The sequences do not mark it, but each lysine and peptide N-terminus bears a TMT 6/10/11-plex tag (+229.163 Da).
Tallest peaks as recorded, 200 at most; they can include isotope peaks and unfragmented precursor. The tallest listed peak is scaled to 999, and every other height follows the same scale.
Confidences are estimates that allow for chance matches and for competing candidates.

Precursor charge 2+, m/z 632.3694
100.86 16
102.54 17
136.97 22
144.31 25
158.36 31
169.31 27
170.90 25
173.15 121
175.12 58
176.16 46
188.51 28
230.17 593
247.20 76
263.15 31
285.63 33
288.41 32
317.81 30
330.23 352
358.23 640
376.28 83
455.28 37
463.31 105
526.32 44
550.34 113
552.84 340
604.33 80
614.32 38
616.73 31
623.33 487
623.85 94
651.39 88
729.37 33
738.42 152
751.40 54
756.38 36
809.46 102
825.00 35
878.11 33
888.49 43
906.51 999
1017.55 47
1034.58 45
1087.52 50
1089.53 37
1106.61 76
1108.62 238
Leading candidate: QPASTSSK, probability 99%
Modifications: only the fixed ones; Molecular formula: C48[13C]8H96N12[15N]2O18; Theoretical neutral mass: 1262.7236 Da; Precursor error: +0.5 ppm; Bond coverage: 7 of 7; Protein match: VPS50 subunit of EARP/GARPII complex (VPS50, A0A8C0S7Q6); Protein's organism: Canis lupus; Neutral mass: 1262.724 Da
Assigned peaks:
- 906.51: y7
- 358.23: b1
- 230.17: whole tag
- 330.23: a1
- 738.42: y5
- 550.34: y3
- 463.31: y2
- 809.46: y6
- 623.85: precursor-NH3 2+
- 651.39: y4
- 376.28: y1
- 526.32: b3
- 888.49: y7-H2O
- 455.28: b2

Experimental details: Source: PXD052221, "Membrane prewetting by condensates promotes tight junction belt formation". Taxon: Canis lupus familiaris. The sample: strain: MDCK-II. Proteolysis: trypsin. The experiment used Orbitrap Fusion Lumos as its mass spectrometer.